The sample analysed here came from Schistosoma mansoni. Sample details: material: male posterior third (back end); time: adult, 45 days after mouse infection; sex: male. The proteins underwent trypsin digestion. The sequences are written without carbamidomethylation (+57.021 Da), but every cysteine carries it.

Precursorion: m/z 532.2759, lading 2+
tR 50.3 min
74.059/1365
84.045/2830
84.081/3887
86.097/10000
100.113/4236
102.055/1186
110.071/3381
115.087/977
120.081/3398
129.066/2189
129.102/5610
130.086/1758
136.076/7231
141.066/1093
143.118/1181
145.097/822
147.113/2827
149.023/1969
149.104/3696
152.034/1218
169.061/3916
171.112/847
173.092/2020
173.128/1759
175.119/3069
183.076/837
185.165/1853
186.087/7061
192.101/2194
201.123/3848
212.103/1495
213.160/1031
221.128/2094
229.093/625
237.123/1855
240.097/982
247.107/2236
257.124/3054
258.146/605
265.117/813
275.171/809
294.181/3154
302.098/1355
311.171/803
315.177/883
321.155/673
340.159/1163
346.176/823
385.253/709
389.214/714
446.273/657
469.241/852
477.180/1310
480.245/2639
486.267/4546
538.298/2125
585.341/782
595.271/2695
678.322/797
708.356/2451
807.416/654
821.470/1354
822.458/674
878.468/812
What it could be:
1. GQAVIN[+0.9840]GEFK (0.99)
Precursor error: +2.5 ppm | Bond coverage: 7 of 9 | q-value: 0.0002 | Order taken from the database: G1-Q2, G7-E8
Fragment assignments:
74.059/1365 [?]
84.045/2830 [immonium E-H2O]
84.081/3887 [immonium K-NH3]
86.097/10000 [immonium L/I]
100.113/4236 [?]
102.055/1186 [immonium E]
110.071/3381 [?]
115.087/977 [?]
120.081/3398 [immonium F]
129.066/2189 [?]
129.102/5610 [y1-H2O]
130.086/1758 [y1-NH3]
136.076/7231 [?]
141.066/1093 [?]
143.118/1181 [?]
145.097/822 [?]
147.113/2827 [y1]
149.023/1969 [?]
149.104/3696 [?]
152.034/1218 [?]
169.061/3916 [b2-NH3]
171.112/847 [?]
173.092/2020 [?]
173.128/1759 [?]
175.119/3069 [?]
183.076/837 [?]
185.165/1853 [?]
186.087/7061 [b2]
192.101/2194 [?]
201.123/3848 [?]
212.103/1495 [?]
213.160/1031 [?]
221.128/2094 [?]
229.093/625 [?]
237.123/1855 [?]
240.097/982 [b3-NH3]
247.107/2236 [?]
257.124/3054 [b3]
258.146/605 [?]
265.117/813 [?]
275.171/809 [?]
294.181/3154 [y2]
302.098/1355 [internal N[+0.9840]GE]
311.171/803 [?]
315.177/883 [?]
321.155/673 [?]
340.159/1163 [?]
346.176/823 [?]
385.253/709 [?]
389.214/714 [?]
446.273/657 [?]
469.241/852 [?]
477.180/1310 [?]
480.245/2639 [y4]
486.267/4546 [?]
538.298/2125 [?]
585.341/782 [?]
595.271/2695 [y5]
678.322/797 [?]
708.356/2451 [y6]
807.416/654 [y7]
821.470/1354 [?]
822.458/674 [?]
878.468/812 [y8]